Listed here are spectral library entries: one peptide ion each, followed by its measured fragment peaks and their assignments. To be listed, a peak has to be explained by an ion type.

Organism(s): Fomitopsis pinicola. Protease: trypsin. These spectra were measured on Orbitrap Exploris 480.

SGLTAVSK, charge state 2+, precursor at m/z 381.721
peak 675.401 19 y7
peak 618.381 20 y6
peak 505.296 100 y5
peak 404.248 46 y4
peak 333.211 21 y3
peak 258.144 17 b3
peak 234.145 78 y2
peak 147.113 42 y1
peak 145.061 40 b2
peak 130.086 39 y1-NH3
peak 129.102 93 y1-H2O
Reliability: 0.99

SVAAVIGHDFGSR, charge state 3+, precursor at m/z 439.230
peak 888.437 24 y8
peak 775.354 39 y7
peak 735.409 8 b8
peak 718.333 11 y6
peak 581.270 8 y5
peak 466.244 18 y4
peak 388.178 17 y7 2+
peak 359.667 11 y6 2+
peak 319.175 8 y3
peak 242.151 12 internal VAA
peak 187.108 24 b2
peak 175.119 19 y1
peak 159.113 100 a2
peak 143.082 11 internal AA
peak 120.081 22 imm(F)
Reliability: 0.99

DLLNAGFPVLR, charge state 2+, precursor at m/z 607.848
peak 986.568 20 y9
peak 873.498 93 y8
peak 856.476 21 y8-NH3
peak 759.453 66 y7
peak 688.415 65 y6
peak 631.393 16 y5
peak 484.327 36 y4
peak 229.118 83 b2
peak 228.134 14 internal LN
peak 201.123 100 a2
peak 175.120 24 y1
peak 120.081 22 imm(F)
Reliability: 0.99